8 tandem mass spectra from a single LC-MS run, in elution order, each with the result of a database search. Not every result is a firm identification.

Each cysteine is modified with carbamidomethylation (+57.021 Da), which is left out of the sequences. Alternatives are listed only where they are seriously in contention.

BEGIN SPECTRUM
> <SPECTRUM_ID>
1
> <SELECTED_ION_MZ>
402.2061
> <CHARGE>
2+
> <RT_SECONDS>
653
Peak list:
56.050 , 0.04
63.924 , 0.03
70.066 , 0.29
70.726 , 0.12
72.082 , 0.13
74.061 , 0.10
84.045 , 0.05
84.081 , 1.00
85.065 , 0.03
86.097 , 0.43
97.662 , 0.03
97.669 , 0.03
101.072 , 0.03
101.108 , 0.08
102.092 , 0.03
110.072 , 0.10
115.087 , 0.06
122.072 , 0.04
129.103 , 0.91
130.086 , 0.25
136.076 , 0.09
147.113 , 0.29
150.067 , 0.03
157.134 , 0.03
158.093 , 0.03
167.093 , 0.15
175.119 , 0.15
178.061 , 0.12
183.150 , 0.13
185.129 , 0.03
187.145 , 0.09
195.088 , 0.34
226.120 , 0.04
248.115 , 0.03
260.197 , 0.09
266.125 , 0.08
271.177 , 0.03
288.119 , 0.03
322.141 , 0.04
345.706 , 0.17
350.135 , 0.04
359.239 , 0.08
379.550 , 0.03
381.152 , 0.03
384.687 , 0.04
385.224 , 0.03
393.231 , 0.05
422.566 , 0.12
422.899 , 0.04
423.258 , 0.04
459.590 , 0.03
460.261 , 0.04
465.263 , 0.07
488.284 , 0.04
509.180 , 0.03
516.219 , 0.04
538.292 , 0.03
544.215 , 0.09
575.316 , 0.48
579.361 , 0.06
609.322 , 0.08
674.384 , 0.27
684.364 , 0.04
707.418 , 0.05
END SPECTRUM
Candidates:
- GHADYIK (98%)
Specificity: one end was not made by the enzyme
Order not shown by the fragments: G1-H2
Identified fragments:
* 84.081 = immonium K-NH3
* 129.103 = y1-H2O
* 86.097 = immonium L/I
* 195.088 = b2
* 147.113 = y1
* 130.086 = y1-NH3
* 167.093 = a2
* 110.072 = immonium H
* 260.197 = y2
* 544.215 = b5
* 136.076 = immonium Y
* 266.125 = b3
* 609.322 = y5
* 101.108 = immonium K
* 423.258 = y3
* 516.219 = a5
* 350.135 = int ADY
* 381.152 = b4
* 538.292 = y4
* 248.115 = b3-H2O

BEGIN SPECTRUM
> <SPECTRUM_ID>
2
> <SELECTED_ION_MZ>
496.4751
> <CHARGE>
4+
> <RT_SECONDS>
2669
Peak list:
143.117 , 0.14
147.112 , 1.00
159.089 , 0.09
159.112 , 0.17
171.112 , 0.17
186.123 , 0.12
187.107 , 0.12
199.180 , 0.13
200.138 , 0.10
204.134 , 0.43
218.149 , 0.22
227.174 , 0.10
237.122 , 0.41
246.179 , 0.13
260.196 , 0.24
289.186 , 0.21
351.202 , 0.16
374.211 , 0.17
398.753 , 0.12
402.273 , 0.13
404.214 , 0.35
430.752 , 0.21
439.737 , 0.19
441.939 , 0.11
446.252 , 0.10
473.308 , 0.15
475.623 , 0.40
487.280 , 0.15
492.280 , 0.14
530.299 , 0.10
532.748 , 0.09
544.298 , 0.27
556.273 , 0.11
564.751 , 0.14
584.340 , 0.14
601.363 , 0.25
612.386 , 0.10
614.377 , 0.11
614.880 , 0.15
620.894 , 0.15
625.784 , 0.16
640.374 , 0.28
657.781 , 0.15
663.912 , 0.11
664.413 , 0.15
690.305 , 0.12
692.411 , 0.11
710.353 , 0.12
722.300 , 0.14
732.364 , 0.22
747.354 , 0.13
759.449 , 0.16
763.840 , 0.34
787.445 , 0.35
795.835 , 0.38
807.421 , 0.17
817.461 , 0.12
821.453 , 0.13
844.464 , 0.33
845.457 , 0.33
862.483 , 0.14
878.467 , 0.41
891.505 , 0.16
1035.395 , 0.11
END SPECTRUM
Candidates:
- TYKFEGEARDN(deam)DYM(ox)VK (80%)
- none of these (20%)
Identified fragments:
* 147.112 = y1
* 237.122 = a2
* 795.835 = b13++
* 625.784 = y11-CH4SO++
* 657.781 = y11++
* 722.300 = y12++
* 564.751 = y9++
* 492.280 = y4-CH4SO
* 246.179 = y2
* 690.305 = y12-CH4SO++
* 556.273 = y4
* 532.748 = y9-CH4SO++

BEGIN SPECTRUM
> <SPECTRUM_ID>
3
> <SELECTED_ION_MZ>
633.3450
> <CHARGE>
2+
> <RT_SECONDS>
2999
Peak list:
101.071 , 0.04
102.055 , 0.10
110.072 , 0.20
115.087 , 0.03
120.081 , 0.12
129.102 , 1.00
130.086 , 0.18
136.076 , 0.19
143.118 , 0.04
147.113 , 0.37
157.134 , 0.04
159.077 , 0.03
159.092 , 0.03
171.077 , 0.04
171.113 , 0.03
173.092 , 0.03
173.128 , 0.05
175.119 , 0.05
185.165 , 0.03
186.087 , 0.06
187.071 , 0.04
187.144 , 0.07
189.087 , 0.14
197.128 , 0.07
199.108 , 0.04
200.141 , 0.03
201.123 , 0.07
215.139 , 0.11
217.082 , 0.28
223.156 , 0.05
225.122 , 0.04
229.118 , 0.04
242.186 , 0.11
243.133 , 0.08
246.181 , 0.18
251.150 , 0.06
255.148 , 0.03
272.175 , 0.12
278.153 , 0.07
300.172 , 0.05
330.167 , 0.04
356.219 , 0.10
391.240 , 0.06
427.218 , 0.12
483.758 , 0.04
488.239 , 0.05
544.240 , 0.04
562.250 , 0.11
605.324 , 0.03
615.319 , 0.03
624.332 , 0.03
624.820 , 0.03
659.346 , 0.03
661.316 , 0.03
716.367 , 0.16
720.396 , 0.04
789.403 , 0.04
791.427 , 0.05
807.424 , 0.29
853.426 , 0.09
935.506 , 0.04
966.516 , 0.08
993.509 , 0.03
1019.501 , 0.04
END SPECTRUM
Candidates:
- SELKPTFTDVK as its M+1 isotope (85%)
- none of these (15%)
Order not shown by the fragments: S1-E2, P5-D9
Identified fragments:
* 129.102 = y1-H2O
* 147.113 = y1
* 807.424 = y7
* 217.082 = b2
* 246.181 = y2
* 130.086 = y1-NH3
* 189.087 = a2
* 120.081 = immonium F
* 562.250 = int PTFTD
* 102.055 = immonium E
* 1019.501 = b9
* 330.167 = b3
* 661.316 = int PTFTDV
* 624.332 = precursor-NH3++

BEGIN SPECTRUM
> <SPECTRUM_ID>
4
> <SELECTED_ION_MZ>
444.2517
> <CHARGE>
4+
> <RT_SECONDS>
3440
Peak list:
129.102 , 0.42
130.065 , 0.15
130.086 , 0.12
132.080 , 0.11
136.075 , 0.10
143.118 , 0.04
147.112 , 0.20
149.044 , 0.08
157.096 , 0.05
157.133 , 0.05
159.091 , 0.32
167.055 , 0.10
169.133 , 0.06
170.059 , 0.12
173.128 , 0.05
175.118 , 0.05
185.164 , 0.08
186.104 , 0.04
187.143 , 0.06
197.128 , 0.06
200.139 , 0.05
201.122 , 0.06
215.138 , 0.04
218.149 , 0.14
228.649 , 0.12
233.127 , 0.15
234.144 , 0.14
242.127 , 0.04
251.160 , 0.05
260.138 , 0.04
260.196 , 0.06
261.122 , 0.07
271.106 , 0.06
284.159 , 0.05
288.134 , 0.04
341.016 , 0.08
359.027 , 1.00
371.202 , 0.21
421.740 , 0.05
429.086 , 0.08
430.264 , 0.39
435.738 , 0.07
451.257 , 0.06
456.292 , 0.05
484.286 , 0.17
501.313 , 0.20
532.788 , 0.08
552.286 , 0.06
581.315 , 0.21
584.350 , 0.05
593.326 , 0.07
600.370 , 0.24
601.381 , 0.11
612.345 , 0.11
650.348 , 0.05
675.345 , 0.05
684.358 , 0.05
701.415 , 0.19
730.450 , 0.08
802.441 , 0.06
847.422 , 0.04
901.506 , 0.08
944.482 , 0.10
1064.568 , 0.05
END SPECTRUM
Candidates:
- VRDLQPYVGRELEAK as its M+1 isotope (90%)
Order not shown by the fragments: V1-D3, G9-E13
Identified fragments:
* 129.102 = y1-H2O
* 371.202 = b3
* 581.315 = y10++
* 147.112 = y1
* 484.286 = b4
* 218.149 = y2
* 130.086 = y1-NH3
* 612.345 = b5
* 136.075 = immonium Y
* 532.788 = y9++
* 901.506 = y8
* 802.441 = y7
* 201.122 = y2-NH3
* 451.257 = y8++
* 1064.568 = y9
* 584.350 = a5
* 456.292 = a4
* 200.139 = y2-H2O
* 186.104 = b3++

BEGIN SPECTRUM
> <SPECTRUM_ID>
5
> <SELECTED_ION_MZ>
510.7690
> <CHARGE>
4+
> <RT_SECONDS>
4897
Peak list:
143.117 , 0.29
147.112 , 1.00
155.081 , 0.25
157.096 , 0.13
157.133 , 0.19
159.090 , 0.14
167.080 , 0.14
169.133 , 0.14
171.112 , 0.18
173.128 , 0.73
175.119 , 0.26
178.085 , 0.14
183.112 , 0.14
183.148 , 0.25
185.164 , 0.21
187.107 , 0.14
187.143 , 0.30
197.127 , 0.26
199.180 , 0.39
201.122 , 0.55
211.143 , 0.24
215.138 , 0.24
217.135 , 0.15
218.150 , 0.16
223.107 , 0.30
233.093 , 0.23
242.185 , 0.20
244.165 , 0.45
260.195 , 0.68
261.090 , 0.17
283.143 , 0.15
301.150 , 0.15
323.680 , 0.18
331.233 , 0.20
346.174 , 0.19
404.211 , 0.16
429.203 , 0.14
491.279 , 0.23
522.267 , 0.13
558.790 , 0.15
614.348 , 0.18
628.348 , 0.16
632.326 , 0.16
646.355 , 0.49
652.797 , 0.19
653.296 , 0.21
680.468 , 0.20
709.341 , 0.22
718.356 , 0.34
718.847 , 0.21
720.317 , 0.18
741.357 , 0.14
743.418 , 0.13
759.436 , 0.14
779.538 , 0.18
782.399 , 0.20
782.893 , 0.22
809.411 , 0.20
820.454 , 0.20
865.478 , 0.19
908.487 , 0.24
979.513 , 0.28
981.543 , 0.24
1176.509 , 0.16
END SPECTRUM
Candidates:
- YSLIKGN(deam)FHAVYRDDLK (95%)
Order not shown by the fragments: Y1-I4, G6-N7, R13-D15
Identified fragments:
* 147.112 = y1
* 260.195 = y2
* 646.355 = y5
* 718.356 = y12++
* 223.107 = a2
* 979.513 = y8
* 908.487 = y7
* 233.093 = b2-H2O
* 709.341 = y12-H2O++
* 242.185 = y2-H2O
* 782.399 = y13++
* 809.411 = y6
* 346.174 = b3-H2O
* 323.680 = y5++
* 632.326 = y10++
* 628.348 = y5-H2O
* 558.790 = y9++
* 301.150 = int KGN(deam)
* 522.267 = b9-H2O++

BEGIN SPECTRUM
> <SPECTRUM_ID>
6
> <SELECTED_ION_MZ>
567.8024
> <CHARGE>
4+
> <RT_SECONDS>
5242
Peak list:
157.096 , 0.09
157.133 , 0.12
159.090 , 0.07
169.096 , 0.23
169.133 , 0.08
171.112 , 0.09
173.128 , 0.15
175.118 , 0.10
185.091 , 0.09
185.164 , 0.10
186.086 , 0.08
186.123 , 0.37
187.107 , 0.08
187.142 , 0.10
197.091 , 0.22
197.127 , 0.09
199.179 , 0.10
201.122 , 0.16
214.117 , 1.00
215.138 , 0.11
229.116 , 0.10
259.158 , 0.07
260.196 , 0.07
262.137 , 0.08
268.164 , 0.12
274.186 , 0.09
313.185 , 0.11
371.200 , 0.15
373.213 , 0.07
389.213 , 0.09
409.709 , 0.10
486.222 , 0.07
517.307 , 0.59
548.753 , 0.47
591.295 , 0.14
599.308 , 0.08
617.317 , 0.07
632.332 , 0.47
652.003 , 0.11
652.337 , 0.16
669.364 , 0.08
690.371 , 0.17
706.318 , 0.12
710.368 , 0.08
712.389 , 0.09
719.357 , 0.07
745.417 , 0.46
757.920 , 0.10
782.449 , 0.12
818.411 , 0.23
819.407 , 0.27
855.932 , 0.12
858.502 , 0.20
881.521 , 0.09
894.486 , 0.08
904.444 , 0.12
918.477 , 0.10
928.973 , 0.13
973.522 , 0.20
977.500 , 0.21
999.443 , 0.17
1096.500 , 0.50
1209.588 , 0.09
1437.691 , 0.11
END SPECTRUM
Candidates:
- VNVPSYRVSQYDIIDVRDK as its M+2 isotope (99%)
Order not shown by the fragments: V1-N2, S5-Y11, V16-R17, D18-K19
Identified fragments:
* 214.117 = b2
* 517.307 = y4
* 632.332 = y5
* 745.417 = y6
* 186.123 = a2
* 169.096 = int VS-H2O
* 197.091 = b2-NH3
* 977.500 = y16++
* 973.522 = y8
* 858.502 = y7
* 201.122 = int DI-CO
* 652.337 = y16+++ iso1
* 371.200 = int DVR
* 928.973 = y15++
* 313.185 = b3
* 652.003 = y16+++
* 229.116 = int DI
* 185.091 = int PS
* 197.127 = int VP
* 157.096 = int PS-CO
* 187.107 = int VS
* 169.133 = int VP-CO
* 262.137 = y2
* 259.158 = y4++
* 373.213 = y6++

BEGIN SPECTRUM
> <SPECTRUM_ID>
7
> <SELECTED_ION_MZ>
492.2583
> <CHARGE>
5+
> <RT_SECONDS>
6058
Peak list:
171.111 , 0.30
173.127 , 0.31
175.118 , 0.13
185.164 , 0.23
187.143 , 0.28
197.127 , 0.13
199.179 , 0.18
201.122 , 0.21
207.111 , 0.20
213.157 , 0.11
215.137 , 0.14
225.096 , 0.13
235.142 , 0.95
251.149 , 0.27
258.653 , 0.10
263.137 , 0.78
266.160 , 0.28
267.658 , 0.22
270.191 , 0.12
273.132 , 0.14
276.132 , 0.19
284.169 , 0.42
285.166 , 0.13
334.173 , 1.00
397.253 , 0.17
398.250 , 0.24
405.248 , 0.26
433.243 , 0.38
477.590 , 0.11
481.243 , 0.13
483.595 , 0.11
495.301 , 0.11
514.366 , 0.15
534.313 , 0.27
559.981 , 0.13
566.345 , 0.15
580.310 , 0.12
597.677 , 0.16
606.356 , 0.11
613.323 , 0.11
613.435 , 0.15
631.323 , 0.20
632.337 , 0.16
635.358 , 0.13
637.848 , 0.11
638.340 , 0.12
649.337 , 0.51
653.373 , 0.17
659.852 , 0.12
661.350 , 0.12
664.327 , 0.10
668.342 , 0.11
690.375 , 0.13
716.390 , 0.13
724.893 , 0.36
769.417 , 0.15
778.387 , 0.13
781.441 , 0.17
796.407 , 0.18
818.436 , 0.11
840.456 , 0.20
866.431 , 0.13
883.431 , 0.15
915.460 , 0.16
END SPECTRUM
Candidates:
- YVAVFQNWLRPAGASFDHLHK as its M+1 isotope (98%)
Order not shown by the fragments: Y1-V2, Q6-W8, R10-A14, H20-K21
Identified fragments:
* 334.173 = b3
* 235.142 = a2
* 263.137 = b2
* 649.337 = y5
* 284.169 = y2
* 433.243 = b4
* 724.893 = y13++
* 171.111 = int VA
* 266.160 = y2-H2O
* 534.313 = y4
* 251.149 = int HL
* 405.248 = a4
* 267.658 = y4++
* 631.323 = y5-H2O
* 276.132 = int FQ
* 796.407 = y6
* 397.253 = y3
* 883.431 = y7
* 866.431 = y15-NH3++
* 778.387 = y6-H2O
* 580.310 = b5
* 270.191 = int LR
* 483.595 = y13+++
* 668.342 = y12++

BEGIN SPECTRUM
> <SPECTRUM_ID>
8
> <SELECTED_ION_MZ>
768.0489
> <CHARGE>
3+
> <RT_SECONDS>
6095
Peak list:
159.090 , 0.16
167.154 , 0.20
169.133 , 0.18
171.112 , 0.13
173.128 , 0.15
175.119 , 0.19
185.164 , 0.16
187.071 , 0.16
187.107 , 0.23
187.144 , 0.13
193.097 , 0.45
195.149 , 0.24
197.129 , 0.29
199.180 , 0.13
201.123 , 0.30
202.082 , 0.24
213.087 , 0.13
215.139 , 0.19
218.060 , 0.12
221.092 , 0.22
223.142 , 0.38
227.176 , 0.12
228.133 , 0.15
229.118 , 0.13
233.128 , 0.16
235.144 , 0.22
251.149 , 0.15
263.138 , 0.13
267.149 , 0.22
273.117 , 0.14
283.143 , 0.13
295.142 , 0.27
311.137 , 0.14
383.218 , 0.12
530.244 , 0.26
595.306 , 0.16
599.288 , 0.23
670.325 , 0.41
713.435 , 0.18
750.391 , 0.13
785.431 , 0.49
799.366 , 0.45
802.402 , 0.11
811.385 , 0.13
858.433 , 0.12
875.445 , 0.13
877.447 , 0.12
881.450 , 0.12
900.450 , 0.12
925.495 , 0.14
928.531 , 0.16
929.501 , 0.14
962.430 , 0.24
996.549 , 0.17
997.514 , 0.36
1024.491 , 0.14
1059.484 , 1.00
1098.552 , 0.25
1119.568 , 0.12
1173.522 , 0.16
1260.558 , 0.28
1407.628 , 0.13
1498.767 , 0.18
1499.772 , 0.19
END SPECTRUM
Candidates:
- NSAGEPVFPGFVTPDPAYHGLK as its M+2 isotope (85%)
- none of these (15%)
Order not shown by the fragments: N1-S2, G4-F8, P9-V12, P16-K22
Identified fragments:
* 785.431 = y7
* 997.514 = y9
* 1098.552 = y10
* 202.082 = b2
* 1499.772 = y14 iso1
* 1498.767 = y14
* 273.117 = b3
* 900.450 = y8

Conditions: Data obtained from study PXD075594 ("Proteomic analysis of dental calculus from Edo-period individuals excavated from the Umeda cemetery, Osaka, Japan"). Palaeoproteomic analysis of dental calculus from premodern commoners buried in an urban cemetery, used to identify dietary proteins and assess the accessibility of food items. Calculus from each individual was extracted separately, and EDTA and pellet fractions were analysed by LC-MS/MS alongside bone collagen stable isotope analysis. Sample conditions: organism: Homo sapiens; material: dental calculus (archaeological). The sample was digested using trypsin. Data were collected with HCD fragmentation on Q Exactive Plus.